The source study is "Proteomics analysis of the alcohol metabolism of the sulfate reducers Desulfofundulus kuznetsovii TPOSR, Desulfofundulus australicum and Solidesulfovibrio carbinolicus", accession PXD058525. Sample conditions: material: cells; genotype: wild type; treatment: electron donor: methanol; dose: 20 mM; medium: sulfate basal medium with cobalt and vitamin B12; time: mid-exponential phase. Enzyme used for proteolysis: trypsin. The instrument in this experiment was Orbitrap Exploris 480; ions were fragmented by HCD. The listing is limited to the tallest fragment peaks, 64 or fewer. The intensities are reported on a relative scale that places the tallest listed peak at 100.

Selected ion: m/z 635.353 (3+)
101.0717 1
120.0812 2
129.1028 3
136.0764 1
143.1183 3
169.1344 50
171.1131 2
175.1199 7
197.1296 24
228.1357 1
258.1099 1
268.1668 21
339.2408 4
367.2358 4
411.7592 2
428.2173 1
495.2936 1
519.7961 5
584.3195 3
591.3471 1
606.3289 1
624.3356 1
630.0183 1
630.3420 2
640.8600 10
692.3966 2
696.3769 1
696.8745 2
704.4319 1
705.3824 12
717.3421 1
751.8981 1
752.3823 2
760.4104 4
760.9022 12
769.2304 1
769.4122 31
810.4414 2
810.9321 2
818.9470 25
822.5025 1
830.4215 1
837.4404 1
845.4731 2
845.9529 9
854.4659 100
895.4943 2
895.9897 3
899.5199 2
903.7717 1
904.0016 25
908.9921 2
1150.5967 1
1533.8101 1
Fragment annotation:
101.07 Imm-Q
143.12 internal-VA-CO
169.13 a2
171.11 internal-VA
175.12 y1
197.13 b2
228.14 internal-VQ
258.11 internal-QE
268.17 b3
339.24 a4
367.24 b4
411.76 y6^2+
428.22 internal-AVQE
495.29 b5
519.80 y8^2+
584.32 y9^2+
606.33 b6-H2O
624.34 b6
640.86 y10^2+
692.40 y5-NH3
696.38 y11-H2O^2+
696.87 y11-NH3^2+
705.38 y11^2+
760.41 y12-H2O^2+
760.90 y12-NH3^2+
769.41 y12^2+
818.95 y13^2+
822.50 y6
845.95 y14-NH3^2+
854.47 y14^2+
895.49 y15-NH3^2+
895.99 y15-NH3^2+ 13C
904.00 y15^2+
1150.60 y9-NH3
Shortlist:
1. PVAVQELESELHQLRR	99%
Mods: none | Share of listed intensity explained: 92% | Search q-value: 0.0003 | Protein match: Clp protease ClpC (C3Y92_06035, A0A4P6HI48) | Protein positions: 515-530 | Stretches of unproven order: S9-E10, L11-R15